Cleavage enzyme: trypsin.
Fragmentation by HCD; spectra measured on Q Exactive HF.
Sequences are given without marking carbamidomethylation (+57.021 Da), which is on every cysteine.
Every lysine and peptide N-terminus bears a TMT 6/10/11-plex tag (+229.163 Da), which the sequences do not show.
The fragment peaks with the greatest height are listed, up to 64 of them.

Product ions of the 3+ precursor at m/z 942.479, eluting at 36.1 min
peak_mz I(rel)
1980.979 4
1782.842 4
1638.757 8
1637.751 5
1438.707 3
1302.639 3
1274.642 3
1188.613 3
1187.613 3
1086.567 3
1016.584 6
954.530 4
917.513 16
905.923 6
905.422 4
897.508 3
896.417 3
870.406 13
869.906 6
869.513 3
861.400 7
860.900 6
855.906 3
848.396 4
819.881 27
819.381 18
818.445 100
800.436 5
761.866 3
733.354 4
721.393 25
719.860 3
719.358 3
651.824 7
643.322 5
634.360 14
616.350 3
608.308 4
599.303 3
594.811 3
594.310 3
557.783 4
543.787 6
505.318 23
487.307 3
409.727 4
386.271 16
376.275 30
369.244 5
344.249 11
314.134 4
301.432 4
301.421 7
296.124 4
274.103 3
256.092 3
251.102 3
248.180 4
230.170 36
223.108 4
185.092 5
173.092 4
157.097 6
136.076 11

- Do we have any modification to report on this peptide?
  Negative.

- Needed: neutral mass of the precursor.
  (m/z − 1.00728) × 3 = 2824.415 Da.

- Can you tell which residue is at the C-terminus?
  Lysine [K].

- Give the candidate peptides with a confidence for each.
  RPGASQAGCTSYGDTAVVPSEEK, 99%

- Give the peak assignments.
  immonium Y = 136.076; internal PS-CO = 157.097; internal TA = 173.092; internal PS = 185.092; internal SY-CO = 223.108; cleaved tag = 230.170; internal SY = 251.102; internal GDT-H2O = 256.092; internal GDT = 274.103; internal PSE-H2O = 296.124; internal PSE = 314.134; y1 = 376.275; b1 = 386.271; y5++ = 409.727; y2-H2O = 487.307; y2 = 505.318; b9++ = 557.783; b10-H2O++ = 599.303; b10++ = 608.308; y3-H2O = 616.350; y3 = 634.360; b11++ = 651.824; y4 = 721.393; b12++ = 733.354; b13++ = 761.866; y5-H2O = 800.436; y5 = 818.445; b14++ = 819.381; b14++ 13C = 819.881; b15-H2O++ = 860.900; b15-H2O++ 13C = 861.400; a7 = 869.513; b15++ = 869.906; b16-H2O++ = 896.417; b7 = 897.508; b16++ = 905.422; b16++ 13C = 905.923; y6 = 917.513; b8 = 954.530; y7 = 1016.584; a11 = 1274.642; b11 = 1302.639; b14 = 1637.751; b14 13C = 1638.757

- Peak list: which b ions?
  b1, b7, b8, b9, b10, b11, b12, b13, b14, b15 and b16.

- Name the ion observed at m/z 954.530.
  m/z 954.530 is identified as b8, representing the first 8 residues (RPGASQAG), charge 1+.

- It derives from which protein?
  Rho GTPase-activating protein 32 (Arhgap32, Q811P8), residues 1063 to 1085.

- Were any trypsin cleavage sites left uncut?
  No missed sites.